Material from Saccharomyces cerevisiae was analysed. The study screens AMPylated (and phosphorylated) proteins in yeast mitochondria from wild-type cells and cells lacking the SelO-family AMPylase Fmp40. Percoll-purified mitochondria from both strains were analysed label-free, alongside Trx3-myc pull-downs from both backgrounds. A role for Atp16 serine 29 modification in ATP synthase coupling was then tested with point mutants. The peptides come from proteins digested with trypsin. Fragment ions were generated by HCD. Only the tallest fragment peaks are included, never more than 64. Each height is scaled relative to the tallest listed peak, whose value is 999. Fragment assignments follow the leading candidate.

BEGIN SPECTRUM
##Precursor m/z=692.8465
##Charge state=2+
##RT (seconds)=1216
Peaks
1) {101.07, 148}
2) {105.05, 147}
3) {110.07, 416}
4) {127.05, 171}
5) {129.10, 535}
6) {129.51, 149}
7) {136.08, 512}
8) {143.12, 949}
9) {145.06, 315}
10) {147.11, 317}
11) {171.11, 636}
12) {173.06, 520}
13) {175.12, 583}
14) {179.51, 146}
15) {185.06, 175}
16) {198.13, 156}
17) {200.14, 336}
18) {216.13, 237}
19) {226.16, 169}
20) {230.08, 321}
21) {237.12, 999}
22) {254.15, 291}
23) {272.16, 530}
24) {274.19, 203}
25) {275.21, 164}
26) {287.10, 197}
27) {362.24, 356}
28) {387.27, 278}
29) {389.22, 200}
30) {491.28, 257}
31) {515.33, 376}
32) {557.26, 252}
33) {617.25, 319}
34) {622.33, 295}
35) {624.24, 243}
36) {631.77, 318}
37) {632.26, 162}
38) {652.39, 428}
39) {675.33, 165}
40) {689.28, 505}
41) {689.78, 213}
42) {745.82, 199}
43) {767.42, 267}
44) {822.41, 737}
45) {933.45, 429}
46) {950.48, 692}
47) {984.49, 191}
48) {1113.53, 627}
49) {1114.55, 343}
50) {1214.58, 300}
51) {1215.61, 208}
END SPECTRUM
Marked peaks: 147.11 [y1 +K] | 275.21 [y2 +K] | 362.24 [y3 +S] | 491.28 [y4 +E] | 622.33 [y5 +M] | 822.41 [y7 +EA] | 950.48 [y8 +Q] | 1113.53 [y9 +Y] | 557.26 [y9++] | 1214.58 [y10 +T] | 171.11 [b2 +GL] | 272.16 [b3 +T] | 129.10 [y1-H2O] | 933.45 [y8-NH3] | 254.15 [b3-H2O] | 143.12 [a2] | 216.13 [internal SK] | 101.07 [imm(Q)] | 136.08 [imm(Y)]
Peptide call: GLTYQEAMESKK
ID confidence: almost certain, 99%
Could also be: none
Elemental formula: C59H97N15O21S
Calculated mass: 1383.6704 Da
Explained intensity: 47%
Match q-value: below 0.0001
Protein: Large ribosomal subunit protein mL60 (MRPL31, P14063)
Position in protein: 58-69
Neutral mass: 1383.678 Da